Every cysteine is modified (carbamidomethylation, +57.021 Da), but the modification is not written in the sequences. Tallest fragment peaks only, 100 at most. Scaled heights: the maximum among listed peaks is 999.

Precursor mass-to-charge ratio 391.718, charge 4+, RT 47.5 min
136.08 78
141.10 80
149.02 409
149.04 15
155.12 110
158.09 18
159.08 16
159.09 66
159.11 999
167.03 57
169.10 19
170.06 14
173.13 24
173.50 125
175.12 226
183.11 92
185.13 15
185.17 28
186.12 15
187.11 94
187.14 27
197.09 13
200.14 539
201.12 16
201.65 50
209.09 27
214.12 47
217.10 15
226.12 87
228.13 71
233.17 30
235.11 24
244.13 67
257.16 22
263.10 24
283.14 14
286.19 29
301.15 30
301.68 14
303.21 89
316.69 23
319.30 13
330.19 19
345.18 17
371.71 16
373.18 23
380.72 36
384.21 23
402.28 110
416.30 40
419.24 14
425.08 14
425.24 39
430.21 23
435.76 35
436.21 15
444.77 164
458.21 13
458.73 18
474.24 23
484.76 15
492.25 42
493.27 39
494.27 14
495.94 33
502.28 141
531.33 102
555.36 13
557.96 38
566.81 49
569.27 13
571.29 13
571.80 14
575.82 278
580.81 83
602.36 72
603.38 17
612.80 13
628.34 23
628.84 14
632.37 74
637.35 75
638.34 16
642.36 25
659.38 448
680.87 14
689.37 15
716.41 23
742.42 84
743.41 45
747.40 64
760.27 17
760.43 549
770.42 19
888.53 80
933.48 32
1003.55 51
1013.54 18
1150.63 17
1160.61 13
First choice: SVNIFDKTGAEVKR
Certainty: confident, 99%
Runners-up: none
Modifications: none; Theoretical neutral mass: 1562.8417 Da; Explained intensity: 68%; Cleavages seen: 12 of 13; Order not shown by the fragments: S1-V2
What each peak is: 158.09 (y1-17), 159.08 (internal TG), 159.11 (a2), 169.10 (b2-18), 175.12 (y1), 186.12 (internal VN-28), 187.11 (b2), 200.14 (internal NI-28), 201.65 (y3^2), 214.12 (internal VN), 228.13 (internal NI), 235.11 (internal FD-28), 244.13 (internal DK), 257.16 (y4-18^2), 263.10 (internal FD), 283.14 (b3-18), 286.19 (y2-17), 301.15 (b3), 301.68 (y5^2), 303.21 (y2), 330.19 (y6^2), 345.18 (internal DKT), 371.71 (y7-18^2), 380.72 (y7^2), 384.21 (y10^3), 402.28 (y3), 435.76 (y8-18^2), 444.77 (y8^2), 492.25 (internal FDKT), 493.27 (y9-18^2), 502.28 (y9^2), 531.33 (y4), 566.81 (y10-18^2), 575.82 (y10^2), 602.36 (y5), 642.36 (y6-17), 659.38 (y6), 680.87 (y12-17^2), 689.37 (y12^2), 742.42 (y7-18), 760.43 (y7), 888.53 (y8), 1003.55 (y9), 1150.63 (y10)

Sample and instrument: Cleaved with trypsin. Fragmentation technique: HCD.